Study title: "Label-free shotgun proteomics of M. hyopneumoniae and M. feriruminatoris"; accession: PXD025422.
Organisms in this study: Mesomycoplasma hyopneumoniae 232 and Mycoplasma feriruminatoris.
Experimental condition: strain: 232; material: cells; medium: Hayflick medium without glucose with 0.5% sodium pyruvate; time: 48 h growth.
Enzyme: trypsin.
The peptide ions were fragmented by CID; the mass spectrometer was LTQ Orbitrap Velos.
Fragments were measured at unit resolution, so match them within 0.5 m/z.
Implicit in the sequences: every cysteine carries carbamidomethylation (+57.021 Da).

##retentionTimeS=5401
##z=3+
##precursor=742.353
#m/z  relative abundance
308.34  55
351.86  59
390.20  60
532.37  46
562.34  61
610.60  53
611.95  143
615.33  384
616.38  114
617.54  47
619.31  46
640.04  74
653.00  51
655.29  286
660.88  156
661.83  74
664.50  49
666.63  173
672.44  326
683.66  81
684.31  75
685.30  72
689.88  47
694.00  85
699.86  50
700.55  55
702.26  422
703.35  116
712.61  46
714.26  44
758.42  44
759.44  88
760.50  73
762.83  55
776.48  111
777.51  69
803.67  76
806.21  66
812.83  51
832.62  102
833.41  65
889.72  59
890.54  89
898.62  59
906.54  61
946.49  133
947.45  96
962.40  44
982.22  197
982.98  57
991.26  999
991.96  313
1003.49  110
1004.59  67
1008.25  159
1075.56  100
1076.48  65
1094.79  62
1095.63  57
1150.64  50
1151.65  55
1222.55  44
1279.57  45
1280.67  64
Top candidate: LMPGYTINLFEDESPQDQK (confidence 0.99)
PTMs: none
Molecular formula: C98H149N23O34S
Intensity explained: 55%
Backbone bonds with an ion: 10 of 18
Order not shown by the fragments: L1-M2, P3-Y5, T6-I7, D12-E13, P15-Q16, D17-K19
Peaks accounted for: y17++ = 991.26, y6 = 702.26, y5 = 615.33, y17-H2O++ = 982.22, y10++ = 611.95, y8 = 946.49, y6 isotope = 703.35, y5 isotope = 616.38, b7 = 776.48, b9 = 1003.49, y14++ = 832.62, y9 = 1075.56, y8 isotope = 947.45, b8 = 890.54, b7-NH3 = 759.44, y6-H2O = 684.31, b7 isotope = 777.51, b9 isotope = 1004.59, y9 isotope = 1076.48, b5 = 562.34, y3 = 390.20, y6++ = 351.86, y5++ = 308.34, b10 = 1150.64, b11 = 1279.57, b7-H2O = 758.42, y10 = 1222.55